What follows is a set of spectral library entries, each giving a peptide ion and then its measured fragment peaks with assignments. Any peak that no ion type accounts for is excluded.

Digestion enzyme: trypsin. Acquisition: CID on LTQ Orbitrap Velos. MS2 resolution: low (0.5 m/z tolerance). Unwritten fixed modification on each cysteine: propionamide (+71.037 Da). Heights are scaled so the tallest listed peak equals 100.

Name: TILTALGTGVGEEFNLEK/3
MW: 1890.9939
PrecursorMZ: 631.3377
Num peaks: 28
405.7 8 b(9)-H2O++
464.4 19 b(10)++
482.3 7 b(5)-H2O
500.4 7 b(5)
503.3 16 y(4)
561.5 9 y(10)++
595.4 15 b(6)-H2O
613.4 50 b(6)
614.5 15 b(6) M+1
640.7 8 y(12)++
650.4 31 y(5)
651.5 7 y(5) M+1
695.6 9 b(14)++
696.8 10 y(13)++
743.5 10 b(15)-H2O++ or a(8)
752.6 8 b(15)++
779.5 19 y(6)
780.5 8 y(6) M+1
783.2 15 y(15)++
808.9 15 b(16)++
828.5 16 b(9)
839.7 100 y(16)++
864.8 8 b(17)-H2O++
873.7 33 b(17)++
908.6 14 y(7)
927.5 13 b(10)
965.6 53 y(8)
966.5 19 y(8) M+1
Confidence: 99%

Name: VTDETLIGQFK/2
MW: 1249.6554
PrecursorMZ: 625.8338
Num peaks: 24
294.1 11 y(2)
422.2 11 y(3)
479.2 86 y(4)
480.3 17 y(4) M+1
576.5 11 y(10)++
592.3 45 y(5)
593.4 14 y(5) M+1
616.9 100 precursor-H2O++
641.4 10 b(6)-H2O
659.4 24 b(6)
660.4 9 b(6) M+1
705.4 24 y(6)
706.5 8 y(6) M+1
754.3 26 b(7)-H2O
755.4 8 b(7)-H2O M+1
772.4 40 b(7)
773.5 13 b(7) M+1
806.4 25 y(7)
807.5 10 y(7) M+1
829.5 11 b(8)
935.5 9 y(8)
957.4 11 b(9)
1050.5 51 y(9)
1051.5 26 y(9) M+1
Confidence: 99%

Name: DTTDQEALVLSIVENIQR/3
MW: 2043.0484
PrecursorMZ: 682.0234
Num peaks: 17
303.3 16 y(2)
530.4 40 y(4)
578.5 26 b(11)-H2O++
634.9 40 b(12)-H2O++
642.5 18 y(11)++ or y(5)-NH3
659.5 52 y(5)
660.6 15 y(5) M+1
743.5 16 b(7)-H2O
758.5 100 y(6)
759.5 26 y(6) M+1
871.4 41 y(7) or b(16)++
874.6 30 b(8)
914.8 29 y(16)++
935.4 24 b(17)++
973.5 48 b(9)
1086.4 20 b(10)
1155.6 23 b(11)-H2O
Confidence: 99%

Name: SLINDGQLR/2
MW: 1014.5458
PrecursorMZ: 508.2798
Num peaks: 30
173.1 24 a(2)
175.1 5 y(1)
201.0 25 b(2)
288.2 10 y(2)
314.2 17 b(3)
408.3 86 y(7)++
416.3 3 y(3)
428.2 7 b(4)
464.8 4 y(8)++
473.3 24 y(4)
474.3 3 y(4) M+1
499.5 32 precursor-H2O++
526.3 3 b(5)-NH3
543.2 11 b(5)
544.2 2 b(5) M+1
583.4 3 b(6)-NH3
588.3 23 y(5)
589.3 4 y(5) M+1
702.4 100 y(6)
703.4 22 y(6) M+1
710.3 2 b(7)-H2O
711.4 3 b(7)-NH3
728.4 5 b(7)
798.5 4 y(7)-NH3
799.5 2 y(7)-NH3 M+1
815.5 78 y(7)
816.5 18 y(7) M+1
823.4 2 b(8)-H2O
824.5 4 b(8)-NH3
841.5 5 b(8)
Confidence: 99%

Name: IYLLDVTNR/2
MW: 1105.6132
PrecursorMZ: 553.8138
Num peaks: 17
249.1 21 a(2)
277.1 34 b(2)
289.1 4 y(2)
390.3 43 y(3) or b(3)
415.9 6 y(7)++
489.3 15 y(4)
497.4 6 y(8)++
503.3 18 b(4)
604.4 58 y(5)
605.4 8 y(5) M+1
618.4 11 b(5)
619.4 5 b(5) M+1
717.4 67 y(6)
718.5 12 y(6) M+1
830.5 100 y(7)
831.5 21 y(7) M+1
993.6 6 y(8)
Confidence: 99%